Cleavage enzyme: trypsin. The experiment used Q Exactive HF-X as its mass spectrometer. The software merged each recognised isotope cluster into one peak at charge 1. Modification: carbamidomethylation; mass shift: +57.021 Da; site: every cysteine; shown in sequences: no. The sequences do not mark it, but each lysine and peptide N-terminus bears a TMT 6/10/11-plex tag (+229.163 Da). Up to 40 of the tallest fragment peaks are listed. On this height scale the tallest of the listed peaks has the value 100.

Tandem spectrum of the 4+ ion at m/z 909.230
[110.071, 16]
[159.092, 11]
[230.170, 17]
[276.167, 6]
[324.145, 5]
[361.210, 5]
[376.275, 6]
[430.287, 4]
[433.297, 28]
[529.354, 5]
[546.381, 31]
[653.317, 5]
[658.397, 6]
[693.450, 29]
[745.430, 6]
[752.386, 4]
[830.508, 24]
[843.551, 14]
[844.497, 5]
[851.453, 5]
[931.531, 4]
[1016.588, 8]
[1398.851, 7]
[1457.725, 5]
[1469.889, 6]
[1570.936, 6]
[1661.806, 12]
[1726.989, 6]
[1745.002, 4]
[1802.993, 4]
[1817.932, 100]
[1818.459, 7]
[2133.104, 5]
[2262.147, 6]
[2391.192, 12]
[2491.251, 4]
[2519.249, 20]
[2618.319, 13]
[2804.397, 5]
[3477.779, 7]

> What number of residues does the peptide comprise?
Peptide length = 26 residues.

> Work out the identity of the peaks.
immonium H = 110.071; immonium W = 159.092; intact tag = 230.170; int. WH = 324.145; y1 = 376.275; b2 = 430.287; y2 = 433.297; b3 = 529.354; y3 = 546.381; b4 = 658.397; y4 = 693.450; b5 = 745.430; y5 = 830.508; b6 = 844.497; b7 = 931.531; y6 = 1016.588; b13 = 1802.993; b16 = 2133.104; b17 = 2262.147; b18 = 2391.192; a19 = 2491.251; b19 = 2519.249; b20 = 2618.319; b21 = 2804.397

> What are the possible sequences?
SLVESVSSSPNKESNEEEQVWHFLGK
Assignment confidence: near certain, 99%

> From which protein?
Inorganic pyrophosphatase 2, mitochondrial (PPA2, Q9H2U2), residues 309 to 334.